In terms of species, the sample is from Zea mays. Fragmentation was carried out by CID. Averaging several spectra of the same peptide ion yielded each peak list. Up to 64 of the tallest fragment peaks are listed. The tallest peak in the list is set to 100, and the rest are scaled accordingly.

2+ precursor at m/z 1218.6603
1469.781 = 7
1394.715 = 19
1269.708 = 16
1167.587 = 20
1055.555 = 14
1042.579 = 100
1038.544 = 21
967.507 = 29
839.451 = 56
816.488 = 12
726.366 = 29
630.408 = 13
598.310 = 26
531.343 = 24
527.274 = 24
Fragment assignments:
b5	527.274
y5	531.343
b6	598.310
y6	630.408
b7	726.366
y7	816.488
b8	839.451
b9	967.507
b10	1038.544
y9	1042.579
b11	1167.587
y12	1269.708
b14	1394.715
y14	1469.781
Proposed sequence: EVVQAAQLQAEGGIPEWVTAIVK, high
Modified residues: none
Elemental formula: C110H178N28O34
Theoretical neutral mass: 2435.3060 Da
Order taken from the database: E1-A5, G12-I14, P15-E16, T19-K23